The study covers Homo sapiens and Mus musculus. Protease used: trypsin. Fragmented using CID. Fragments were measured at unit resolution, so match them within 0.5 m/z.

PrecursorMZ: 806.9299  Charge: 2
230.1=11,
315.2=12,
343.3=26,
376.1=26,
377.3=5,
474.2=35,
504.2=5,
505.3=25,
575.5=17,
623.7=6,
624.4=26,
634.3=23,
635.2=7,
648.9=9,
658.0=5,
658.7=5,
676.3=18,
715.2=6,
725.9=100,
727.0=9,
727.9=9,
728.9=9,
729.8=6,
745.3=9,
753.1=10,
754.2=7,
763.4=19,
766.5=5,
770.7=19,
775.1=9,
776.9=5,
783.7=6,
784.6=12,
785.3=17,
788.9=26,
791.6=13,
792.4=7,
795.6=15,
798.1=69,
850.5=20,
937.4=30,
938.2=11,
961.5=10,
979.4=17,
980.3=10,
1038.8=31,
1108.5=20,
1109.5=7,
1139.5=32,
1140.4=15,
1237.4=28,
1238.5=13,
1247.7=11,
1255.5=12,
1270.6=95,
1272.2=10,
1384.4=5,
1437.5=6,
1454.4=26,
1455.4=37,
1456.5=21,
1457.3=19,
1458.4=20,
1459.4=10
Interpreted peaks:
315.2 → a(1)
343.3 → b(1)
376.1 → y(1)
377.3 → y(1) iso1
474.2 → b(2)
505.3 → y(2)
575.5 → b(3)
634.3 → y(3)
635.2 → y(3) iso1
676.3 → b(4)
745.3 → b(5)-H2O or y(4)-H2O
763.4 → y(4) or b(5)
798.1 → precursor-H2O++
850.5 → b(6) or y(5)
937.4 → y(6)
961.5 → b(7)-H2O
979.4 → b(7)
980.3 → b(7) iso1
1038.8 → y(7)
1108.5 → b(8)
1109.5 → b(8) iso1
1139.5 → y(8)
1140.4 → y(8) iso1
1237.4 → b(9)
1238.5 → b(9) iso1
1270.6 → y(9)
Match: [TMT6plex]-IMTTSSEEEK[TMT6plex], probability 0.99
Modifications: a TMT 6/10/11-plex tag on the N-terminus and a TMT 6/10/11-plex tag on K10 | Monoisotopic mass: 1611.8431 Da | Bonds covered: 7 of 9 | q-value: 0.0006 | From protein: Dystonin (Dst, Q91ZU6) | Position in protein: 5717-5726 | Observed mass: 1611.845 Da | Residues whose order the peaks leave open: S5-E7